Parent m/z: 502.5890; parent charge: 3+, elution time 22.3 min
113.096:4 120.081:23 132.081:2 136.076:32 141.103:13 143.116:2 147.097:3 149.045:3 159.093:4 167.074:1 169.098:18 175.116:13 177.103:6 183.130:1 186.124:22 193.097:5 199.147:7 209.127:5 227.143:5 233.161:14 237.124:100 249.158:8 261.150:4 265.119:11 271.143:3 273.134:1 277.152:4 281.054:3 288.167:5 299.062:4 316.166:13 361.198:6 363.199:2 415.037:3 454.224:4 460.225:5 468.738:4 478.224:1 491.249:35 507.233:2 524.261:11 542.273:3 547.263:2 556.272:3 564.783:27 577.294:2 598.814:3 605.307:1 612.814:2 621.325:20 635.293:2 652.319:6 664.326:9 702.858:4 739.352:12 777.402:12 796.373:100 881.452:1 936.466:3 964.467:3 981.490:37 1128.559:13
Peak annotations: 361.198 = y2; 524.261 = y3; 652.319 = y4; 739.352 = y5; 796.373 = y6; 981.490 = y7; 491.249 = y7^2+; 1128.559 = y8; 564.783 = y8^2+; 621.325 = y9^2+; 702.858 = y10^2+; 265.119 = b2; 507.233 = y3-17; 635.293 = y4-17; 964.467 = y7-17; 556.272 = y8-17^2+; 612.814 = y9-17^2+; 237.124 = a2; 120.081 = immonium F; 136.076 = immonium Y; 159.093 = immonium W
Match: TYLFK(cam)GSQYWR 90%
Modifications: carbamidomethylation on K5 | Formula: C72H100N18O18 | Share of listed intensity explained: 67% | Backbone bonds with an ion: 9 of 10 | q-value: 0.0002 | Protein match: Vitronectin (VTN, P04004) | Organism: Homo sapiens | Order not shown by the fragments: W10-R11

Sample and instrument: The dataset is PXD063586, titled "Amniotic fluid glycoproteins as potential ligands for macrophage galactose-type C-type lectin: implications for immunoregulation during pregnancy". This sample is of Homo sapiens origin. Sample details: material: amniotic fluid. Enzymatic digestion was performed using trypsin. Instrument of acquisition: Orbitrap Exploris 480.